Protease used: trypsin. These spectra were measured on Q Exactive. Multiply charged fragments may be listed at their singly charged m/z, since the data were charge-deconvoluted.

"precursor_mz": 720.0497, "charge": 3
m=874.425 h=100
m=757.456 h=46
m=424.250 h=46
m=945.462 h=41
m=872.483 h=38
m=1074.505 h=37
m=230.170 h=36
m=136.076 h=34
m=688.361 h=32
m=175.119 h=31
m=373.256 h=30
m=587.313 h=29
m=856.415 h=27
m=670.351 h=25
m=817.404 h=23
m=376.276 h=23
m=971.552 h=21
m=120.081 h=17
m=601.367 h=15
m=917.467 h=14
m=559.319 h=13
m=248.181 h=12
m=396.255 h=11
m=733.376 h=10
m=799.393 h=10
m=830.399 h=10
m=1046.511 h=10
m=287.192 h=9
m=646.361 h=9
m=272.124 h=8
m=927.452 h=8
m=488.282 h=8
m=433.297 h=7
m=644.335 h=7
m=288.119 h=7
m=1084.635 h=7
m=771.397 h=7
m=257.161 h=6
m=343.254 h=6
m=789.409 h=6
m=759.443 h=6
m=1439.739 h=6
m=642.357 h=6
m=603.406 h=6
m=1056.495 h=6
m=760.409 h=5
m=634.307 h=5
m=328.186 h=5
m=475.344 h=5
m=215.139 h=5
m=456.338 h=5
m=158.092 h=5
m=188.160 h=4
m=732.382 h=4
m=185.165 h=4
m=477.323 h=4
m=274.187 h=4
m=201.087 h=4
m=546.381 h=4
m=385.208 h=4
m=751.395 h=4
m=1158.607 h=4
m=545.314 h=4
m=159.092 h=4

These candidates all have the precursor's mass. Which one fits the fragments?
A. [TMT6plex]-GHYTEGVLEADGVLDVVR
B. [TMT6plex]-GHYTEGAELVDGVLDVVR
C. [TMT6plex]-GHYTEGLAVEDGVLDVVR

Best fit: B
Matched b and y ion counts: 13 for A, 17 for B and 13 for C.

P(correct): 0.99
Labelled peaks: Imm-Y 136.08 | y1-NH3 158.09 | y1 175.12 | AE internal 201.09 | tag ion 230.17 | y2-NH3 257.16 | VDG internal 272.12 | y2 274.19 | b1 287.19 | TEG internal 288.12 | LVD internal 328.19 | y3 373.26 | LVDG internal 385.21 | a2 396.26 | b2 424.25 | y4 488.28 | a3 559.32 | b3 587.31 | y5 601.37 | b4-H2O 670.35 | b4 688.36 | y7 757.46 | a5 789.41 | b5-H2O 799.39 | b5 817.40 | b6-H2O 856.42 | y8 872.48 | b6 874.43 | a7 917.47 | b7-H2O 927.45 | b7 945.46 | y9 971.55 | a8 1046.51 | b8-H2O 1056.50 | b8 1074.51 | y10 1084.64